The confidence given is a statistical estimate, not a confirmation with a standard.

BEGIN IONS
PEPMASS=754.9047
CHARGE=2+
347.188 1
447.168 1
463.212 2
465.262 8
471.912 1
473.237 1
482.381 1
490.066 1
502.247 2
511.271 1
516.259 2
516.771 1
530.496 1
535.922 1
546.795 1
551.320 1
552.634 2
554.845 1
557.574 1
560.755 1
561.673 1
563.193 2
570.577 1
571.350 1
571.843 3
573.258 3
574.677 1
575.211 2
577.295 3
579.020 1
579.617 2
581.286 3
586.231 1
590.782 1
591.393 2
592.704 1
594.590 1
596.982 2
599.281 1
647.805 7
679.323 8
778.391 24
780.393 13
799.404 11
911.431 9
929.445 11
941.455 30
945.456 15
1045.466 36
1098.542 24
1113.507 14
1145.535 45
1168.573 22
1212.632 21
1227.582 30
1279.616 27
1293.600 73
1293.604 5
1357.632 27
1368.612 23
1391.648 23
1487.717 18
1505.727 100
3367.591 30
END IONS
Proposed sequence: IVQNLYVYTHMK (prob. 90%)
Modified residues: none; Chemical formula: C70H109N17O18S; Mass error: +6.0 ppm; Matched intensity: 16%; Backbone bonds with an ion: 5 of 11; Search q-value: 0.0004; Organism: Clostridioides difficile
Marked peaks:
| m/z | ion |
|---|---|
| 516.259 | y4 |
| 679.323 | y5 |
| 778.391 | y6 |
| 941.455 | y7 |
| 1168.573 | y9 |
| 1279.616 | y10-17 |
| 551.320 | b5-17 |

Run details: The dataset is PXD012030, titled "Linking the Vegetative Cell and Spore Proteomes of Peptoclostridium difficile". Sampled organism(s): Clostridioides difficile 630. Experimental condition: strain: 630; method: 15N metabolic labelling; ZIC-HILIC fractionation; nanoLC FT-ICR MS/MS. Digestion: trypsin.